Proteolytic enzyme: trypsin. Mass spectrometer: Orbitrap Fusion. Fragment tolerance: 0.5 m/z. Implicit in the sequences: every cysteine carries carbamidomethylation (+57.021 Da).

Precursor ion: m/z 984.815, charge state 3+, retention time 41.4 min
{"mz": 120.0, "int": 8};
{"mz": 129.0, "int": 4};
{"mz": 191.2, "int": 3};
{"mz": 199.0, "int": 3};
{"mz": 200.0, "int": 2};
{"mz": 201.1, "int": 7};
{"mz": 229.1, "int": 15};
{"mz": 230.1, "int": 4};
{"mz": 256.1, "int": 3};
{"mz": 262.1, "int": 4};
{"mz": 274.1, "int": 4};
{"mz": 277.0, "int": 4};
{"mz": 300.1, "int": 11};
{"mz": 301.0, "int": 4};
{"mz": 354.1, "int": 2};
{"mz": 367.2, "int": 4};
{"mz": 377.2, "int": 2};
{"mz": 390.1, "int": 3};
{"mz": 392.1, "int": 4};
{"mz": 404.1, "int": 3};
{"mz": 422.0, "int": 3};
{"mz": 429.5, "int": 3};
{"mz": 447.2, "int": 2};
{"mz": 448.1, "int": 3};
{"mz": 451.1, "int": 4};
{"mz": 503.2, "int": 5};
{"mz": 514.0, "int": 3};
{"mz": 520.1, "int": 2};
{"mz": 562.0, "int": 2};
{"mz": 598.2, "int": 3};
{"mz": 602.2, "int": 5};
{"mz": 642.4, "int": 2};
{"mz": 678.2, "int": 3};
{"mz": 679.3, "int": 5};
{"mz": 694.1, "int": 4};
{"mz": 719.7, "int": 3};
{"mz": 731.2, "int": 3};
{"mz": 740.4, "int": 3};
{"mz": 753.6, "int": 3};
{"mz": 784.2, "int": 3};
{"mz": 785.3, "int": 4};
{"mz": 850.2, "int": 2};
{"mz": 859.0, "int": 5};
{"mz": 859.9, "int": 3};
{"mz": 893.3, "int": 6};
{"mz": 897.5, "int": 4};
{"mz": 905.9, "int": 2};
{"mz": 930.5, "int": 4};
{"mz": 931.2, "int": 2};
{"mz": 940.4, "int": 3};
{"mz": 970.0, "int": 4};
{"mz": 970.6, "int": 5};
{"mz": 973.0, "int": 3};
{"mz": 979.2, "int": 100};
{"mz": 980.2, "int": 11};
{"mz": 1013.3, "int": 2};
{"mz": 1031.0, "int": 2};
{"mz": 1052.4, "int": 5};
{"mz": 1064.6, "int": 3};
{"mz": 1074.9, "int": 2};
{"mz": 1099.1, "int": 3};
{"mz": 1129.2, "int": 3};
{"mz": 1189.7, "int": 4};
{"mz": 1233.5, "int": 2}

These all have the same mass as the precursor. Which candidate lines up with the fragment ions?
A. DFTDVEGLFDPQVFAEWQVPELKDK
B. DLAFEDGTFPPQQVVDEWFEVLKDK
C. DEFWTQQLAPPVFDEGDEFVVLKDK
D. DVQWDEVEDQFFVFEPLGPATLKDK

Option B. Matched b and y ions: 4 for A, 13 for B, 6 for C and 4 for D.

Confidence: 99%
Fragment assignments:
| m/z | ion |
|---|---|
| 262.1 | y2 |
| 1064.6 | y8 |
| 930.5 | y15++ |
| 229.1 | b2 |
| 300.1 | b3 |
| 447.2 | b4 |
| 129.0 | y1-H2O |
| 201.1 | a2 |
| 120.0 | F immonium |